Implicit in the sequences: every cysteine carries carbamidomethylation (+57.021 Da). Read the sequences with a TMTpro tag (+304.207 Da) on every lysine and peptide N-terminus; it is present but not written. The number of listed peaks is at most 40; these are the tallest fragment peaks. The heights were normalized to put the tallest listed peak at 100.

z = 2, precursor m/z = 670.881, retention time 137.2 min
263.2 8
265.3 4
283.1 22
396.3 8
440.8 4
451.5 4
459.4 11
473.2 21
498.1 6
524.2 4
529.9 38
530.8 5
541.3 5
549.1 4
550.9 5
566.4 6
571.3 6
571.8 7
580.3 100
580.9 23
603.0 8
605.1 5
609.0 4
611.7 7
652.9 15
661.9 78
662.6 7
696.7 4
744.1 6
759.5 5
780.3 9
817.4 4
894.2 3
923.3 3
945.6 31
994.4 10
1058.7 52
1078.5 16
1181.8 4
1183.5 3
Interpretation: LLNNWLTY, probability 0.99
Chemical formula: C58[13C]7H98N12[15N]2O16
Share of listed intensity explained: 36%
Bonds covered: 4 of 7
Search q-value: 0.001
Residues the ladder does not order: L2-N4, T7-Y8
Ion assignments: 283.1 = y2 +TY | 396.3 = y3 +L | 923.3 = y7 | 759.5 = b4 | 945.6 = b5 +W | 1058.7 = b6 +L | 661.9 = p-H2O^2

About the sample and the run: Sample: Mus musculus. Protease for the digest: trypsin. How were the spectra acquired? On Orbitrap Eclipse, using CID. The fragment scans are low resolution (about ±0.5 m/z).